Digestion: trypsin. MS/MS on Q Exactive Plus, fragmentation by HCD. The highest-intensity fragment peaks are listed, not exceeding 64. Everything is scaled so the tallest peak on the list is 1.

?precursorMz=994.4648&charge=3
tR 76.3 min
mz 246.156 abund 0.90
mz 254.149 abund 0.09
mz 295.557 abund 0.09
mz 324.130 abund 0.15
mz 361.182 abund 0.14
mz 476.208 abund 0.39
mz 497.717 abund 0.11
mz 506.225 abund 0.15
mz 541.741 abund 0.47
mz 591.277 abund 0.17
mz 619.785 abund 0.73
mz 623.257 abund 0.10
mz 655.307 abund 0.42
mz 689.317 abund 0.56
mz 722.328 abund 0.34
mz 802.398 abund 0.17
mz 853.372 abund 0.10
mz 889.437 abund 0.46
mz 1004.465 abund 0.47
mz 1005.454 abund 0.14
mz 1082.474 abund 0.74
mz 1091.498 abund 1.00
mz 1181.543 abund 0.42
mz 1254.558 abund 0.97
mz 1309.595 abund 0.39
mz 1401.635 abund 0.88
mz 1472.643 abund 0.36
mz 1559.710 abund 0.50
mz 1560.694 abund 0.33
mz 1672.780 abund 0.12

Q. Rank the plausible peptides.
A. DAHPMAVMTGAVGALSAFYSDSINVDDAR (confident, 99%)

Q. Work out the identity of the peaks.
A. 246.156 = y2; 324.130 = b3; 361.182 = y3; 476.208 = y4; 506.225 = b10^2; 541.741 = b11^2; 591.277 = b12^2; 619.785 = b13^2; 623.257 = b6; 655.307 = b14^2; 689.317 = y6; 722.328 = b7; 802.398 = y7; 853.372 = b8; 889.437 = y8; 1004.465 = y9; 1082.474 = b11; 1091.498 = y10; 1181.543 = b12; 1254.558 = y11; 1309.595 = b14; 1401.635 = y12; 1472.643 = y13; 1559.710 = y14; 1672.780 = y15

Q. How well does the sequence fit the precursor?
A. The calculated value is m/z 994.4638, and the resulting error is +1.0 ppm.

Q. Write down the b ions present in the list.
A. b3, b6, b7, b8, b10, b11, b12, b13 and b14.